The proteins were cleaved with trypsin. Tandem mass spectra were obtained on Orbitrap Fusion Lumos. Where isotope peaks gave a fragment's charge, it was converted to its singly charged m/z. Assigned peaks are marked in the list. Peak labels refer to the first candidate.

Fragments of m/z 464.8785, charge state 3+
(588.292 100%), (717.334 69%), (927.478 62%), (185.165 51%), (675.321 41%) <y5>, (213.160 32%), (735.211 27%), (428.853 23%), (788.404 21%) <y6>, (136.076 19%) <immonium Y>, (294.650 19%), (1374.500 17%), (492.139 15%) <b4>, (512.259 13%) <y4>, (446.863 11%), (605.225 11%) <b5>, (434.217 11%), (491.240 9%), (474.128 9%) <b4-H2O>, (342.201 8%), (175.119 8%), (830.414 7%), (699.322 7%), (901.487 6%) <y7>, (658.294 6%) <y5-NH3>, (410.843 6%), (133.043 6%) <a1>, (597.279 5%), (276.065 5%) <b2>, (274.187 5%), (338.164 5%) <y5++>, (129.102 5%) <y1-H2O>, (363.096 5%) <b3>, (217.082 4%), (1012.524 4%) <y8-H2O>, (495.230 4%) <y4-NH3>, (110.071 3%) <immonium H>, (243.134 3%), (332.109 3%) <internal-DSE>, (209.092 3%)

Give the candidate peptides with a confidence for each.
C[Carbamidomethyl]DSEILYNNHK, 0.99

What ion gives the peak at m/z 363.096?
m/z 363.096: b3, the first 3 residues (CDS), charge 1+.

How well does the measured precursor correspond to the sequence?
Using the theoretical m/z of 464.8786, one obtains an error of -0.2 ppm.

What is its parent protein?
Receptor-type tyrosine-protein phosphatase C (PTPRC, P08575), residues 367 to 377.